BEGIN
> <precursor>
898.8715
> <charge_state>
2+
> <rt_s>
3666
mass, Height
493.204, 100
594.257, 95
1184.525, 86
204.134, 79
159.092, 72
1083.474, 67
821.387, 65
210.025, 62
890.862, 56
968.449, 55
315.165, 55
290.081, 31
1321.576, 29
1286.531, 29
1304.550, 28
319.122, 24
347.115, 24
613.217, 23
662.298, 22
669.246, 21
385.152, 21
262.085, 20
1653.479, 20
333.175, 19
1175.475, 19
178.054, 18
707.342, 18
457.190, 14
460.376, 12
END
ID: WC[+57.0215]EHTDFGGLTC[+57.0215]EGK (99%)
Modifications: carbamidomethylation on C2 and carbamidomethylation on C12
Monoisotopic mass: 1795.7294 Da
Cleavages seen: 11 of 14
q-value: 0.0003
Protein: Properdin (LOC106566833, A0A1S3LII4)
Taxon: Salmo salar
Neutral mass: 1795.728 Da
Order taken from the database: W1-C2, G14-K15
Peaks accounted for: 204.134 (y2) | 333.175 (y3) | 493.204 (y4) | 594.257 (y5) | 707.342 (y6) | 821.387 (y8) | 968.449 (y9) | 1083.474 (y10) | 1184.525 (y11) | 1321.576 (y12) | 347.115 (b2) | 613.217 (b4) | 1304.550 (b11) | 315.165 (y3-H2O) | 1286.531 (b11-H2O) | 319.122 (a2) | 262.085 (internal TC[+57.0215]) | 290.081 (internal C[+57.0215]E) | 159.092 (imm. W)

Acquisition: Sample organism: Salmo salar. Experimental condition: material: blood plasma. Protease: trypsin. Which instrument? Q Exactive.